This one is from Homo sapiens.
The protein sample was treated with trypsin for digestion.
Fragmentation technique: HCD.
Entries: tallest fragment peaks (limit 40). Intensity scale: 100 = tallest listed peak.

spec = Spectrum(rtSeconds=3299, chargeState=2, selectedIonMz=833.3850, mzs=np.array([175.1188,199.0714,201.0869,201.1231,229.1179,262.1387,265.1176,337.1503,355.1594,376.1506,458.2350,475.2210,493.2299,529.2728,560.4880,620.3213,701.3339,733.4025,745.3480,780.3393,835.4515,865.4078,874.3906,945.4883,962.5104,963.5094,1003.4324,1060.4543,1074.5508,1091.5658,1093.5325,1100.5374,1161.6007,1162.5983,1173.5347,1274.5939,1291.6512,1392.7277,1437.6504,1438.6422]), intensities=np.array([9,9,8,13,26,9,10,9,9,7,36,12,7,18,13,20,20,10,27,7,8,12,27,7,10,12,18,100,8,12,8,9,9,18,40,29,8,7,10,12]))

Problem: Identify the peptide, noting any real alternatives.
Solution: VEYTLGEESEAPGQ[Deamidated]R
How sure: very high

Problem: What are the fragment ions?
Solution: y10 = 1060.4543 | y11 = 1173.5347 | y4 = 458.2350 | y12 = 1274.5939 | y7 = 745.3480 | y8 = 874.3906 | b2 = 229.1179 | y9 = 1003.4324 | y5 = 529.2728 | a2 = 201.1231 | b4-H2O = 475.2210 | y13 M+1 = 1438.6422 | YT internal = 265.1176 | y13 = 1437.6504 | EAPG internal = 355.1594 | y1 = 175.1188 | EA internal = 201.0869 | b4 = 493.2299

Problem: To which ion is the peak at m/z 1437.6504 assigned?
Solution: That's y13 at m/z 1437.6504, in other words the last 13 residues (YTLGEESEAPGQR), charge 1+.

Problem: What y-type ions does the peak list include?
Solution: y1, y4, y5, y7, y8, y9, y10, y11, y12 and y13.